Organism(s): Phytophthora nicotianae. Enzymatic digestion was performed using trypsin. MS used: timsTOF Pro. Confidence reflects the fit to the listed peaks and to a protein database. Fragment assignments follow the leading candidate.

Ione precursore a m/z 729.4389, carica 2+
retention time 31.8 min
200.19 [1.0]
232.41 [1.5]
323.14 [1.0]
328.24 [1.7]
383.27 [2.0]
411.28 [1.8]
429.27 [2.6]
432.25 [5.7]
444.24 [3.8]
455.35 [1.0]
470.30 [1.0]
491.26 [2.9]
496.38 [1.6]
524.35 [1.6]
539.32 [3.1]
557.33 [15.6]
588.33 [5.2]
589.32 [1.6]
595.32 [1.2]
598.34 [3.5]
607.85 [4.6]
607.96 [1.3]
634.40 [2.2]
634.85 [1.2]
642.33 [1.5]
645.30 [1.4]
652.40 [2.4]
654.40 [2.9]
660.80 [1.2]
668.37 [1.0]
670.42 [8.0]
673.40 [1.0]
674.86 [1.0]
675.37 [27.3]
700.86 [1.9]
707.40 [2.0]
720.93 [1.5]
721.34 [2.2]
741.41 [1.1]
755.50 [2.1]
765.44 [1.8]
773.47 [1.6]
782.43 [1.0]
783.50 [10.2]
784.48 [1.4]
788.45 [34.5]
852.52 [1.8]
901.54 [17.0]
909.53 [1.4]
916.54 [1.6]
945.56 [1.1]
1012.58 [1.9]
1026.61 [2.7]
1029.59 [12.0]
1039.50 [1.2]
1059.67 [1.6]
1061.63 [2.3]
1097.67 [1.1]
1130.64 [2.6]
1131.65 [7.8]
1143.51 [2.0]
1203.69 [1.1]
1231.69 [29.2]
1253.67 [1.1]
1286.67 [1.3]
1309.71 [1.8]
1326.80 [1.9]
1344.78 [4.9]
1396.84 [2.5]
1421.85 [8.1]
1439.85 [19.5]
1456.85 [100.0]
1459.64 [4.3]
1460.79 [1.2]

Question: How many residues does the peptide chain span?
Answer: 14 residues.

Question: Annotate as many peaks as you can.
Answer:
432.25  y4+
588.33  y6+ +GV
675.37  y7+ +S
788.45  y8+ +I
901.54  y9+ +L
1029.59  y10+ +Q
1130.64  y11+ +T
1231.69  y12+ +T
1344.78  y13+ +L
429.27  b4+
557.33  b5+ +Q
670.42  b6+ +L
783.50  b7+ +I
1026.61  b10+ +SGV
1097.67  b11+ +A
1012.58  y10-NH3+
539.32  b5-H2O+
652.40  b6-H2O+
852.52  b8-H2O+
909.53  b9-H2O+
755.50  a7+
720.93  parent-NH3++
444.24  int LTTQ

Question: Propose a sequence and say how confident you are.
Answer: ILTTQLISGVAVDK
Confidence in the match: almost certain

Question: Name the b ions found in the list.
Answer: b4, b5, b6, b7, b10 and b11.

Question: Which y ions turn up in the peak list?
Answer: y4, y6, y7, y8, y9, y10, y11, y12 and y13.